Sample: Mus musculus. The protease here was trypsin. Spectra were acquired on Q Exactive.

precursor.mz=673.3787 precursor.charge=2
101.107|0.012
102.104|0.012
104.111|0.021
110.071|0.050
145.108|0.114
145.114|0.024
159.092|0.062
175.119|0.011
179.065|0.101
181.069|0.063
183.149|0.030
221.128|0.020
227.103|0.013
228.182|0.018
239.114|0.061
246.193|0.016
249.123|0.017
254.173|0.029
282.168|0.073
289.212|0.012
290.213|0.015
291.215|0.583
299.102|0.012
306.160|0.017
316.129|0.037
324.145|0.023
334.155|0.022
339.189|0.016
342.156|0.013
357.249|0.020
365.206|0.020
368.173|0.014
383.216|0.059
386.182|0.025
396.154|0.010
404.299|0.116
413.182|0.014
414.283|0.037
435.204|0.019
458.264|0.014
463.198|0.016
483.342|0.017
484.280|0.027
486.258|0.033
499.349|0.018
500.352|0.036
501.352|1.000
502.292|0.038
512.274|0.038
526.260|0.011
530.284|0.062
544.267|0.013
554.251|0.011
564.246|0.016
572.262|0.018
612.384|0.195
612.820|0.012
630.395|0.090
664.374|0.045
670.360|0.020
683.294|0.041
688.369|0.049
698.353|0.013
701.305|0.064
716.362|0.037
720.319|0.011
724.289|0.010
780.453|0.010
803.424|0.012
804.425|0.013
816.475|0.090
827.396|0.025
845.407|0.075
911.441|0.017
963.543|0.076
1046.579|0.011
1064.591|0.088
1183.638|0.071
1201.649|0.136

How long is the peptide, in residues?
Residues: 8.

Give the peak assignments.
291.22 (y1); 404.30 (y2); 501.35 (y3); 630.40 (y4); 816.48 (y5); 963.54 (y6); 1064.59 (y7); 282.17 (b1); 383.22 (b2); 530.28 (b3); 716.36 (b4); 845.41 (b5); 483.34 (y3-18); 612.38 (y4-18); 1046.58 (y7-18); 365.21 (b2-18); 512.27 (b3-18); 698.35 (b4-18); 827.40 (b5-18); 254.17 (a1); 502.29 (a3); 688.37 (a4); 664.37 (precursor-18^2+); 221.13 (internal TF-28); 227.10 (internal EP); 249.12 (internal TF); 306.16 (internal FW-28); 316.13 (internal WE); 334.16 (internal FW); 413.18 (internal WEP); 435.20 (internal TFW); 463.20 (internal FWE); 564.25 (internal TFWE); 110.07 (imm(H)); 159.09 (imm(W)); 145.11 (whole tag)

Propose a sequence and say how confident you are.
[+144.1021]-HTFWEPIK[+144.1021]
Certainty: 99%

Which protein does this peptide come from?
Epididymal secretory glutathione peroxidase (Gpx5, P21765), residues 168 to 175.

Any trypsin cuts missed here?
No site was missed.